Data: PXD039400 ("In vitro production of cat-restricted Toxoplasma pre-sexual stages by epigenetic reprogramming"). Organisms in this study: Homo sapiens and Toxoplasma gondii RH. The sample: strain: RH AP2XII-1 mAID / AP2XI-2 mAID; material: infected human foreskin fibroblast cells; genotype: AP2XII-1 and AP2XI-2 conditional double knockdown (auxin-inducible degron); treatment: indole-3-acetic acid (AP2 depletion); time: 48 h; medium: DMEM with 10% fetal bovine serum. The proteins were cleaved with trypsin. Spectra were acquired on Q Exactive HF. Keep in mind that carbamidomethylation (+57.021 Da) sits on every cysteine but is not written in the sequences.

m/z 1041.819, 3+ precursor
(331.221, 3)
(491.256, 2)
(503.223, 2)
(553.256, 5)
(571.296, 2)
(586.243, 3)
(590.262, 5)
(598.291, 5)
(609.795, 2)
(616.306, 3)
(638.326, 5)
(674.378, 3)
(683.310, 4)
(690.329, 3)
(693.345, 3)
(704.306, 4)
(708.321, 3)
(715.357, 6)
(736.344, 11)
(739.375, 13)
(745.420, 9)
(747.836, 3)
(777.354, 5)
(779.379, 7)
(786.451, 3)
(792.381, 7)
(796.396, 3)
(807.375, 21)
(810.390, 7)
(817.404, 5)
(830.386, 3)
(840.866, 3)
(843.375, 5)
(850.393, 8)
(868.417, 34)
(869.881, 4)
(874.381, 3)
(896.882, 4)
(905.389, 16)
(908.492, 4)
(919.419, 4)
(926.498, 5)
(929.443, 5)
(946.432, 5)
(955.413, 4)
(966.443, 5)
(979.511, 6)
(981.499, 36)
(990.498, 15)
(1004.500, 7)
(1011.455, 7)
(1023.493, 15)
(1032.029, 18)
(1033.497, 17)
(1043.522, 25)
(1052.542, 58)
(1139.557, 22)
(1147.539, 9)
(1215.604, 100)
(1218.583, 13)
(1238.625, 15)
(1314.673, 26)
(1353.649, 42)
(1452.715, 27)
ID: APGGQTSHAPSNIM[Oxidation]EEGEVYAIETFASTGR (prob. 99%)
Chemical formula: C132H203N37O49S
Monoisotopic mass: 3122.4251 Da
Backbone bonds with an ion: 15 of 29
From protein: Methionine aminopeptidase 2 (BN1205_106770, V4Z0S4)
Measured neutral mass: 3122.435 Da
Order not shown by the fragments: A1-H8, P10-N12, E16-G17, A26-R30
Annotated peaks: y11 1215.604, y10 1052.542, y9 981.499, y8 868.417, y12 1314.673, b9 807.375, b18^2 905.389, b13 1218.583, y7 739.375, b8 736.344, a9 779.379, b12^2 553.256, y6 638.326, b14^2 683.310, b18-NH3^2 896.882, b17^2 840.866, b15^2 747.836, b13^2 609.795, y5 491.256